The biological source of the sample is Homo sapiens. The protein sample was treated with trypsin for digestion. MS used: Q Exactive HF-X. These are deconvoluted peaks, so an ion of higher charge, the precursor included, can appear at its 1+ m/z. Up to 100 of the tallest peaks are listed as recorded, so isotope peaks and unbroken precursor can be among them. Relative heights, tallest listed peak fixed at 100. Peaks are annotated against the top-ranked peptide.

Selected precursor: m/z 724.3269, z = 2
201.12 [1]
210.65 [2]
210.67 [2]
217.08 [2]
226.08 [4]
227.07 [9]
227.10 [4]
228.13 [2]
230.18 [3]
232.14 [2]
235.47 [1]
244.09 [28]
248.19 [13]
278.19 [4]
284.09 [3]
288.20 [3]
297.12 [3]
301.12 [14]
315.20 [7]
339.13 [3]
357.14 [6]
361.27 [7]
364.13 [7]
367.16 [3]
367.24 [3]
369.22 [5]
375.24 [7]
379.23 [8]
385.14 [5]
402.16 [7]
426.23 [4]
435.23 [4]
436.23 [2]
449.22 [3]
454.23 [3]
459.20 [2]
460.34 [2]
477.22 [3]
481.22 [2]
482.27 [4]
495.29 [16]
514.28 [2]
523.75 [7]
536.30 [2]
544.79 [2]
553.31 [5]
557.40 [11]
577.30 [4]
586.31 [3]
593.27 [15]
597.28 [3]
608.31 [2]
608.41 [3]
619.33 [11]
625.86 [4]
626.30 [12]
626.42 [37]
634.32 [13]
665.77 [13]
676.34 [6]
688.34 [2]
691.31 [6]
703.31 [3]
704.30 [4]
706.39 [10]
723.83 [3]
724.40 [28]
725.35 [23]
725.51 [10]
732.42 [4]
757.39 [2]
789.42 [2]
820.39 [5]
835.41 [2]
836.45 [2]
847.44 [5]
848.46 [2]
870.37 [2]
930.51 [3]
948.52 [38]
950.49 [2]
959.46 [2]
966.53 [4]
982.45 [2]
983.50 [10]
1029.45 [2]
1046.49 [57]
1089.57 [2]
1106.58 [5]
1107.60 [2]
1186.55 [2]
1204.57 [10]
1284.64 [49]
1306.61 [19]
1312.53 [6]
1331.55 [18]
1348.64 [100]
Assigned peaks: y3 at 315.20, y5 at 593.27, y7 at 820.39, y9 at 1046.49, y9 2+ at 523.75, y11 at 1204.57, b2 at 244.09, b3 at 301.12, b4 at 402.16, y2-NH3 at 201.12, y5-H3PO4 at 495.29, y6-H2O at 703.31, y6-NH3 at 704.30, y8-H3PO4 2+ at 426.23, y9-H3PO4 at 948.52, y9-NH3 at 1029.45, y11-H3PO4 at 1106.58, y11-H2O at 1186.55, b2-H2O at 226.08, b2-NH3 at 227.07, b3-NH3 at 284.09, b4-NH3 at 385.14, int PEVQ at 454.23
Peptide call: DQGTPEVQPT(+79.97)PAK (confidence 99%)
Modified residues: phosphorylation on T10
Calculated monoisotopic mass: 1446.6392 Da
Error: +0.0 ppm
Bond coverage: 6 of 12
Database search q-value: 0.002